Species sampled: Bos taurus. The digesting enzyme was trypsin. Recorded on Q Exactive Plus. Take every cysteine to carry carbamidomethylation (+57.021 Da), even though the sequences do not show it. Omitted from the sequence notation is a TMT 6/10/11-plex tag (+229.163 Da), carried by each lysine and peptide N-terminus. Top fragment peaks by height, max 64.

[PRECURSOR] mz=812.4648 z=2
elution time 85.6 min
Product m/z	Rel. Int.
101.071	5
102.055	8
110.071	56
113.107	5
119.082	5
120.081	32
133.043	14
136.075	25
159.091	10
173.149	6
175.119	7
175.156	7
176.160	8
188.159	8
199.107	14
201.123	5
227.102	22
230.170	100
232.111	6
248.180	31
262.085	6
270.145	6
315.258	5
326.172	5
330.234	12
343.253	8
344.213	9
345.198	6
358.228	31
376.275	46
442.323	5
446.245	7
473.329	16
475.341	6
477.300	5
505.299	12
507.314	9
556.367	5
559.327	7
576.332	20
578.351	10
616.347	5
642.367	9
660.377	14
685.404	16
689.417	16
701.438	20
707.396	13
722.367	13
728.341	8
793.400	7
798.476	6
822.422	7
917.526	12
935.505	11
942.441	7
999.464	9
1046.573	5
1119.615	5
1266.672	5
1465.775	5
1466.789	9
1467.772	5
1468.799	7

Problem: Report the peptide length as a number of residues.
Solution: 10 residues.

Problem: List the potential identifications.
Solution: QFAILDEAMK (secure, 99%)

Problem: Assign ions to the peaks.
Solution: 376.28 = y1, 507.31 = y2, 578.35 = y3, 707.40 = y4, 822.42 = y5, 935.51 = y6, 1119.62 = y8, 358.23 = b1, 505.30 = b2, 576.33 = b3, 689.42 = b4, 917.53 = b6, 1046.57 = b7, 330.23 = a1, 477.30 = a2, 101.07 = Imm-Q, 102.06 = Imm-E, 120.08 = Imm-F, 230.17 = tag ion